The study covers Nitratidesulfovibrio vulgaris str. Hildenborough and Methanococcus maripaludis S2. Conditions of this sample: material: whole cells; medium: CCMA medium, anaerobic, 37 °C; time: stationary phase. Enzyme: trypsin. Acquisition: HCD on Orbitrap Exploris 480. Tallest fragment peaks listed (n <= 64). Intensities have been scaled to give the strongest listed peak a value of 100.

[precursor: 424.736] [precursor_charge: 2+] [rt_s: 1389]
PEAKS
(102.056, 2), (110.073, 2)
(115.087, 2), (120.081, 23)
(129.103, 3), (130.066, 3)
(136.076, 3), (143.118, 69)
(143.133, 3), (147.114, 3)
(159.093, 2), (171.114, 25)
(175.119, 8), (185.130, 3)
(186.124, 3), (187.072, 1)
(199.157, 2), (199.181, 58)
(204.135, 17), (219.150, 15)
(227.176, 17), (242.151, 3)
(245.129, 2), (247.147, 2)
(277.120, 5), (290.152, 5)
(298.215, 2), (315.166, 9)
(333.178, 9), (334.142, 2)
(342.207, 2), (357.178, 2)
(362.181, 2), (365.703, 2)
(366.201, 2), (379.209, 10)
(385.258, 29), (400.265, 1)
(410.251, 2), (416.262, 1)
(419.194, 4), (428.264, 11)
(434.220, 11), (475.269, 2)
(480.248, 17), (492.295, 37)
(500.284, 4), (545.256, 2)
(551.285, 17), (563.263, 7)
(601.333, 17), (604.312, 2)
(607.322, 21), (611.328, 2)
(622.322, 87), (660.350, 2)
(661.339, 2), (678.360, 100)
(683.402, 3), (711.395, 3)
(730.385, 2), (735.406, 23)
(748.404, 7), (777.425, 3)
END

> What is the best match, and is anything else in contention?
1) AVADLGFR | 99%

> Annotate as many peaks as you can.
120.081,F immonium
143.118,a2
171.114,b2
175.119,y1
187.072,AD internal
242.151,b3
357.178,b4
362.181,y3-NH3
379.209,y3
475.269,y4-NH3
492.295,y4
607.322,y5
660.350,y6-H2O
661.339,y6-NH3
678.360,y6
777.425,y7
Probably co-isolated: VFTDPLR (2+, m/z 424.24): b2 247.147, y3 385.258, y4 500.284, y5 601.333, y6 748.404